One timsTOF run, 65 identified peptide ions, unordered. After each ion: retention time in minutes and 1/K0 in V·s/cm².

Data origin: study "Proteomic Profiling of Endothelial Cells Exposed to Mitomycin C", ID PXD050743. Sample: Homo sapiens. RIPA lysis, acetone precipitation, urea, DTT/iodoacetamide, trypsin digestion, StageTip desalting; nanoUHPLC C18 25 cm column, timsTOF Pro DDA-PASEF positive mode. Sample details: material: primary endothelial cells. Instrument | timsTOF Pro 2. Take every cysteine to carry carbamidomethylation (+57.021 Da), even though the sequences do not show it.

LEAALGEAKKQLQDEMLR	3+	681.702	33.6	0.961
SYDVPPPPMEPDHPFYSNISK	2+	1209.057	38.1	1.237
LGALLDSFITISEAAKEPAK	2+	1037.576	57.5	1.334
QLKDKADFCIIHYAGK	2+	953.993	23.7	1.141
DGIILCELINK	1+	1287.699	51.5	1.546
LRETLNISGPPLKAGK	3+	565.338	24.7	0.824
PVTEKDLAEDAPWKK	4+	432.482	22.5	0.757
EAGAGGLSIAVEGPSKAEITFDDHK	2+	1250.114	37.3	1.356
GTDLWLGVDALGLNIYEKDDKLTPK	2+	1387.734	57.7	1.513
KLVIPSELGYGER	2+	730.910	31.5	1.012
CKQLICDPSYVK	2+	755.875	18.1	1.007
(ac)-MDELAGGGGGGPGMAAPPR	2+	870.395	37.1	1.114
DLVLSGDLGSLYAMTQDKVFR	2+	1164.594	59.8	1.398
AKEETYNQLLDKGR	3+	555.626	14.6	0.830
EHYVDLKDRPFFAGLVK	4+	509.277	39.3	0.832
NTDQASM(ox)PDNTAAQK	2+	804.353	6.1	0.994
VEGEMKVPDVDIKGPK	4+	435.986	25.2	0.761
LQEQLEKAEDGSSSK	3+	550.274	9.8	0.824
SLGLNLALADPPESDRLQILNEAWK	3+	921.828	58.7	1.024
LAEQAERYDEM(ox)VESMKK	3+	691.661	16.9	0.919
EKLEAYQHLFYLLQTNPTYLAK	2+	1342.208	56.2	1.365
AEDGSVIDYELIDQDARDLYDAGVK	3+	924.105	54.2	1.008
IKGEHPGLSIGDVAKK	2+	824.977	14.5	1.067
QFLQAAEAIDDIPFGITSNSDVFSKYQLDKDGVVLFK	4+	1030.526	61.1	1.198
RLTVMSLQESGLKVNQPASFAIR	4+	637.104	43.8	0.916
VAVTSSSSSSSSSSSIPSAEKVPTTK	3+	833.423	16.6	0.955
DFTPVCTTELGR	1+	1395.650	29.7	1.548
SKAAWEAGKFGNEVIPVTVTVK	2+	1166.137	40.3	1.306
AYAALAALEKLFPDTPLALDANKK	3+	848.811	61.2	1.105
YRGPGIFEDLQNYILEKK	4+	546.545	53.7	0.830
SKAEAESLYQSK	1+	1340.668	9.2	1.546
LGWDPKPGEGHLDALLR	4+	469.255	39.2	0.848
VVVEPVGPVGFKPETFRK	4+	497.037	33.6	0.805
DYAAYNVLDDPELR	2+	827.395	42.6	1.049
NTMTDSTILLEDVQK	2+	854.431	40.2	1.087
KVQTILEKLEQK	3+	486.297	25.6	0.767
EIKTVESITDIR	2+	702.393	26.7	1.006
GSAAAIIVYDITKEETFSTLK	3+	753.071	57.2	0.995
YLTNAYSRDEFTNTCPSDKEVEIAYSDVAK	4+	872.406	36.8	1.053
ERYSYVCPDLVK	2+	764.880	24.5	1.017
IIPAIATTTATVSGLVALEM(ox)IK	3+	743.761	62.0	1.012
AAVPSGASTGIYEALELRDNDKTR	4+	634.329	36.0	0.898
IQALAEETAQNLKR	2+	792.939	19.5	1.096
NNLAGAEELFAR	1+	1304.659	35.9	1.550
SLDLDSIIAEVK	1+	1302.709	56.1	1.554
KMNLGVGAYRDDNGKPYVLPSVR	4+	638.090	30.7	0.920
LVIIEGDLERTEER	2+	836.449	30.0	1.127
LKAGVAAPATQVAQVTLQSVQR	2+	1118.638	39.1	1.246
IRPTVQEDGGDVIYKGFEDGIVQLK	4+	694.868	48.0	0.942
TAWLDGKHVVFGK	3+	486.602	28.1	0.823
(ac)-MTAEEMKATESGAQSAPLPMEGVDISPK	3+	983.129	49.3	1.244
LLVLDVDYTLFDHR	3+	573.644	57.2	0.845
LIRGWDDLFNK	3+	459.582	42.3	0.718
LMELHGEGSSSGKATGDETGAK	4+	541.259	10.5	0.900
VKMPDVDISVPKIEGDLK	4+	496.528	44.5	0.812
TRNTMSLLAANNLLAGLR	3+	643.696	54.0	0.924
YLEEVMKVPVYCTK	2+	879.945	36.4	1.129
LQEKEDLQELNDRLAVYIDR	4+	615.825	43.8	0.878
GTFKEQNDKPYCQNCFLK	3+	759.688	18.5	0.905
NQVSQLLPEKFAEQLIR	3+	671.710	54.5	0.943
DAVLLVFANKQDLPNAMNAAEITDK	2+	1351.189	54.8	1.406
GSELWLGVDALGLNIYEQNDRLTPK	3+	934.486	59.8	1.121
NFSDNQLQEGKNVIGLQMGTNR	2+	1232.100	35.5	1.270
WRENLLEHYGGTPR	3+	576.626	22.4	0.903
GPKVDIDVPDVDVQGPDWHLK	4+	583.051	45.2	0.866